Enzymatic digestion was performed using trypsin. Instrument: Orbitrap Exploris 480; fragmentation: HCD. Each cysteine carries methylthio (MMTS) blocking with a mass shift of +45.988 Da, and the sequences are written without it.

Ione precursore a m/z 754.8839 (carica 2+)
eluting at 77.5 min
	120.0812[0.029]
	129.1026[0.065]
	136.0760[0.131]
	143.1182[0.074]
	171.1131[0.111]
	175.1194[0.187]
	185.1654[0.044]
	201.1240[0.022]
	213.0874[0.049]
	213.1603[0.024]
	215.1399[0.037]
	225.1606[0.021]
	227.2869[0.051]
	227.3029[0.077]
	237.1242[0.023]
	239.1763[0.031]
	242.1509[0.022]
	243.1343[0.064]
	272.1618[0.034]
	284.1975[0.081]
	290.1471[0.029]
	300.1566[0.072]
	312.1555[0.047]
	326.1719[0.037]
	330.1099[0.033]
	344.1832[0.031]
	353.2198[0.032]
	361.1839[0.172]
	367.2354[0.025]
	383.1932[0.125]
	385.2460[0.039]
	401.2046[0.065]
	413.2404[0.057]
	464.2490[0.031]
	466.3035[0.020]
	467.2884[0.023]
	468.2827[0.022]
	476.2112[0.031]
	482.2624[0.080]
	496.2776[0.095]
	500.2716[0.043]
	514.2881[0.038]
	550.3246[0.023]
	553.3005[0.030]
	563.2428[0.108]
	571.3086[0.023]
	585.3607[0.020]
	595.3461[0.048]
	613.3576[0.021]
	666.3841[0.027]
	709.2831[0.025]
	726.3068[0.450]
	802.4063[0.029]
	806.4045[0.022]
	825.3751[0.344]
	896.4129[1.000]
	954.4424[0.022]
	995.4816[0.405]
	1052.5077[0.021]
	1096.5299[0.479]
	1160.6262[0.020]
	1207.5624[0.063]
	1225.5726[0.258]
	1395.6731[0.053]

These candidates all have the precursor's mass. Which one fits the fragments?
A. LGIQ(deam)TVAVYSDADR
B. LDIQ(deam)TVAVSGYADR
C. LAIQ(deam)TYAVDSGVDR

A; LGIQ(deam)TVAVYSDADR. Ion matches (b and y): 17 for A, 4 for B and 3 for C.

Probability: 0.99
Annotated peaks: {"immonium Y": 136.08, "a2": 143.12, "b2": 171.11, "y1": 175.12, "internal-TV": 201.12, "internal-IQ(deam)-CO": 215.14, "internal-IQ(deam)": 243.13, "internal-TVA": 272.16, "b3": 284.20, "y2": 290.15, "internal-GIQ(deam)": 300.16, "internal-IQ(deam)T-H2O": 326.17, "internal-IQ(deam)T": 344.18, "y3": 361.18, "a4": 385.25, "internal-GIQ(deam)T": 401.20, "b4": 413.24, "y4": 476.21, "b5-H2O": 496.28, "b5": 514.29, "y5": 563.24, "a6": 585.36, "b6-H2O": 595.35, "b6": 613.36, "b7-H2O": 666.38, "y6-NH3": 709.28, "y6": 726.31, "y7": 825.38, "y8": 896.41, "y9": 995.48, "y10": 1096.53, "y11-H2O": 1207.56, "y11": 1225.57, "y13": 1395.67}